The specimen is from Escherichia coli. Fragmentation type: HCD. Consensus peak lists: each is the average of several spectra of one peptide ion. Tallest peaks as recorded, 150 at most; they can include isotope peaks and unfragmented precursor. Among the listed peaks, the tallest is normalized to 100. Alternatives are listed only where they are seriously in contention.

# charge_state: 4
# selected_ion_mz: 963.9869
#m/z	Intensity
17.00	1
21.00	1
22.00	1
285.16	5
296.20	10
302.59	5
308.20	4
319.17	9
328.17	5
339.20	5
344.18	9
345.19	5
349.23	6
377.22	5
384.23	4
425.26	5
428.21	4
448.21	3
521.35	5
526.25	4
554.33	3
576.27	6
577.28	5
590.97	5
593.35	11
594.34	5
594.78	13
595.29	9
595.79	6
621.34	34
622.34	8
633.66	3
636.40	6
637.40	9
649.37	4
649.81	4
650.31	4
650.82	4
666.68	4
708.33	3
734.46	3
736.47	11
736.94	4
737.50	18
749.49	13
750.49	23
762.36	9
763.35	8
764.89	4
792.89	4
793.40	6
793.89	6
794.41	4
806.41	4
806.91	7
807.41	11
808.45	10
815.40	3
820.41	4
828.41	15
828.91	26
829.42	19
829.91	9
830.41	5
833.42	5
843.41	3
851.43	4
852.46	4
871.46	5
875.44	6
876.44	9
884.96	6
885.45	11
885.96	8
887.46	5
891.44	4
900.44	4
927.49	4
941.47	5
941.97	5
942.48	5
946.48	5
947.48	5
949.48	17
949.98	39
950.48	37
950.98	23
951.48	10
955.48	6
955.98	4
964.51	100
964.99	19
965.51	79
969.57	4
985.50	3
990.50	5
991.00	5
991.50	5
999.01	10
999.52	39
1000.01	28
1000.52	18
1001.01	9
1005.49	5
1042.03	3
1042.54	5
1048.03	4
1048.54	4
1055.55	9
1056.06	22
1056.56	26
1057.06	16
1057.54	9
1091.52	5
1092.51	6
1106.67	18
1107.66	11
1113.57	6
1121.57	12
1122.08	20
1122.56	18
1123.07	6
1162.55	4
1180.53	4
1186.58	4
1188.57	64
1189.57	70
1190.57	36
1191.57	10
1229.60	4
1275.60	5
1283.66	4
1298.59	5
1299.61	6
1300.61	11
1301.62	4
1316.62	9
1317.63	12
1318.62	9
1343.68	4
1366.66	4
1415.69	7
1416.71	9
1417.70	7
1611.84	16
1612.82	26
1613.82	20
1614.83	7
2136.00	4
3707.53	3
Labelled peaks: 319.17 y3; 448.21 y4; 576.27 y5; 762.36 y6; 875.44 y7; 1091.52 y9; 1188.57 y10; 594.78 y10 2+; 1316.62 y11; 1415.69 y12; 708.33 y12 2+; 1611.84 y14; 806.41 y14 2+; 1042.54 y18 2+; 969.57 b8; 1229.60 b10; 1343.68 b11; 764.89 b13 2+; 793.40 b14 2+; 828.91 b15 2+; 885.45 b16 2+; 949.98 b17 2+; 633.66 b17 3+; 999.52 b18 2+; 666.68 b18 3+; 1056.06 b19 2+; 1121.57 b20 2+; 1298.59 y11-H2O; 1299.61 y11-NH3; 649.81 y11-H2O 2+; 650.31 y11-NH3 2+; 339.20 b3-H2O; 820.41 b15-NH3 2+; 876.44 b16-H2O 2+; 941.47 b17-NH3 2+; 990.50 b18-H2O 2+; 1416.71 b26-NH3 2+; 296.20 internal PVV; 328.17 internal MPV; 595.29 y10 2+ M+1; 595.79 y10 2+ M+2; 650.82 y11-NH3 2+ M+1; 763.35 y6 M+1; 793.89 b14 2+ M+1; 794.41 b14 2+ M+2; 806.91 y14 2+ M+1; 807.41 y14 2+ M+2; 829.42 b15 2+ M+1; 885.96 b16 2+ M+1; 941.97 b17-NH3 2+ M+1; 942.48 b17-NH3 2+ M+2; 950.48 b17 2+ M+1; 950.98 b17 2+ M+2; 951.48 b17 2+ M+3; 991.00 b18-H2O 2+ M+1; 991.50 b18-H2O 2+ M+2; 1000.01 b18 2+ M+1; 1000.52 b18 2+ M+2; 1001.01 b18 2+ M+3; 1056.56 b19 2+ M+1; 1057.06 b19 2+ M+2; 1057.54 b19 2+ M+3; 1092.51 y9 M+1; 1122.08 b20 2+ M+1; 1122.56 b20 2+ M+2; 1123.07 b20 2+ M+3; 1189.57 y10 M+1; 1190.57 y10 M+2; 1191.57 y10 M+3; 1317.63 y11 M+1; 1318.62 y11 M+2; 1612.82 y14 M+1; 1613.82 y14 M+2; 1614.83 y14 M+3
Best candidate: KVEN[+0.9840]IVREEMNNAGAIEVLMPVVQPSELWQESGR - 60% or KVENIVREEMN[+0.9840]NAGAIEVLMPVVQPSELWQESGR - 30% or KVENIVREEMNN[+0.9840]AGAIEVLMPVVQPSELWQESGR - 5%
The site of the modification is ambiguous.